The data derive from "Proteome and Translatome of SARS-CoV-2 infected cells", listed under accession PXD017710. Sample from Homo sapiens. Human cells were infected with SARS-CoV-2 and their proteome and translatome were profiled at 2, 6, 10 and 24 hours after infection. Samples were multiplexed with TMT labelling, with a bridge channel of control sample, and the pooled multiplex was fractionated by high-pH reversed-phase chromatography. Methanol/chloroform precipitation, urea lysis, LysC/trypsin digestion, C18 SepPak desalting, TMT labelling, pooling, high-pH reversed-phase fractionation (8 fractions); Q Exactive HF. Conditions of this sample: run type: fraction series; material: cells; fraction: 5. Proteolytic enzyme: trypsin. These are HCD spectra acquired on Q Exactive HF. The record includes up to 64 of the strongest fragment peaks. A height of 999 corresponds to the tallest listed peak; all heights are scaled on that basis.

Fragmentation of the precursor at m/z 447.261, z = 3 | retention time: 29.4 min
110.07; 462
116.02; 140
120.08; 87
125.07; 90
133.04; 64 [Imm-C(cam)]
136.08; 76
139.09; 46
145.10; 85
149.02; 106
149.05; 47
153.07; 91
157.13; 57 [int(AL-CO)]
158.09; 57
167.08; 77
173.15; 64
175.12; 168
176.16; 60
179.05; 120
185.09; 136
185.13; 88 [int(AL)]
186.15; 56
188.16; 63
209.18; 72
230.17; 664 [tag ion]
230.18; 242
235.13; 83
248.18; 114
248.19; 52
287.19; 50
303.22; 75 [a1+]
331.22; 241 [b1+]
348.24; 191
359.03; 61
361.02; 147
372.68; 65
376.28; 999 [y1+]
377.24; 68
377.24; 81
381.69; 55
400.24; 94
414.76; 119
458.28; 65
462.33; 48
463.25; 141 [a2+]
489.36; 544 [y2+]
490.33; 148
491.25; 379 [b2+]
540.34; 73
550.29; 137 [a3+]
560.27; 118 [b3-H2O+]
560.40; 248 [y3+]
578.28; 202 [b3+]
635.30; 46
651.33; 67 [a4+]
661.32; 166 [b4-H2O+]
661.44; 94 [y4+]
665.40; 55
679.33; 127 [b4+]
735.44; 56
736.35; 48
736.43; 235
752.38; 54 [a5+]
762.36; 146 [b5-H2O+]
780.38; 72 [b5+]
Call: (tmt)-TC(cam)STTALK(tmt)
Certainty: confident, 99%
Modifications: a TMT 6/10/11-plex tag on the N-terminus, carbamidomethylation on C2 and a TMT 6/10/11-plex tag on K8
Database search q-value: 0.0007